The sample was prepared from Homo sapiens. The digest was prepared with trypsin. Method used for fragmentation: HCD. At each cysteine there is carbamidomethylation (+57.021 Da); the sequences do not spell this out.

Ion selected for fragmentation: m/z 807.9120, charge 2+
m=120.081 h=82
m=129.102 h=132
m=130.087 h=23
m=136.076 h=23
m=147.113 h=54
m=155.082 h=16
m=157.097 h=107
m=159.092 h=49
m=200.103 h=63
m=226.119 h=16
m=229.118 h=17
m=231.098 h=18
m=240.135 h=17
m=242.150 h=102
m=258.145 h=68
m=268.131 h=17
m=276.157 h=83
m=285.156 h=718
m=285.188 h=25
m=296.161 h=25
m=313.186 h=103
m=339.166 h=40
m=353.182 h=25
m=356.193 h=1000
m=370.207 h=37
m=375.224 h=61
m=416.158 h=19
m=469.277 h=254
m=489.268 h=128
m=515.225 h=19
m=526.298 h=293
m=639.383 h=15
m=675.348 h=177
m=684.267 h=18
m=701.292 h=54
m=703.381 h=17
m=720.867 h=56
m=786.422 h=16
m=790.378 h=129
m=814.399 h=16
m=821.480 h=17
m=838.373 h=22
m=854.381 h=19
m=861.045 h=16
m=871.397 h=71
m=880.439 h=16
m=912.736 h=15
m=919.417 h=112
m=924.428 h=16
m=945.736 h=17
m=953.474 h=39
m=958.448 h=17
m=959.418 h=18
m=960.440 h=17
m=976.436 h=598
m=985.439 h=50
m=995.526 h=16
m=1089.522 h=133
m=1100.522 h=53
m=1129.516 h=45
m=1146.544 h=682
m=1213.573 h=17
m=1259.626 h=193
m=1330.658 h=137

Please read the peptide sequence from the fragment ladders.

Neutral mass 1613.809 Da (precursor m/z 807.9120, 2+).

From the C-terminus, the y series, with water plus one proton (19.018) as its origin:
y1 147.113: +128.095 = K
y2 276.157: +129.044 = E
y3 375.224: +99.067 = V
y4 489.268: +114.044 = N
y5 675.348: +186.080 = W
y6 790.378: +115.030 = D
y7 919.417: +129.039 = E
y8 976.436: +57.019 = G
y9 1089.522: +113.086 = L/I
y10 1146.544: +57.022 = G
y11 1259.626: +113.082 = L/I
y12 1330.658: +71.032 = A
MH+ - last y ion: 284.16 = a mass that would fit Q + R

The b ladder begins at 1.007 (a proton) and is read from the N-terminus:
b(n) 157.097: +156.090 = a mass that would fit R, or G + V
b(n) 285.156: +128.059 = Q
b(n) 356.193: +71.037 = A
b(n) 469.277: +113.084 = L/I
b(n) 526.298: +57.021 = G
b(n) 639.383: +113.085 = L/I

That gives <156.090>QALGLGEDWNVEK; these steps do not settle the rest. I and L are not distinguished.

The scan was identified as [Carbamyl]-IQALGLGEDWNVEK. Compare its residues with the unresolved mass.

- [Carbamyl]-I: calculated 156.090, observed 156.090
Its calculated mass is 1613.805 Da, and the precursor gives 1613.809.

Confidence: 0.99
Fragment matches:
129.102 a1
130.087 y1-NH3
147.113 y1
157.097 b1
159.092 W immonium
200.103 internal QA
229.118 internal VE
242.150 internal ALG
258.145 y2-H2O
268.131 b2-NH3
276.157 y2
285.156 b2
313.186 internal QAL
339.166 b3-NH3
356.193 b3
370.207 internal QALG
375.224 y3
416.158 internal DWN
469.277 b4
489.268 y4
515.225 internal DWNV
526.298 b5
639.383 b6
675.348 y5
720.867 y13-H2O++
790.378 y6
919.417 y7
959.418 y8-NH3
976.436 y8
1089.522 y9
1129.516 y10-NH3
1146.544 y10
1259.626 y11
1330.658 y12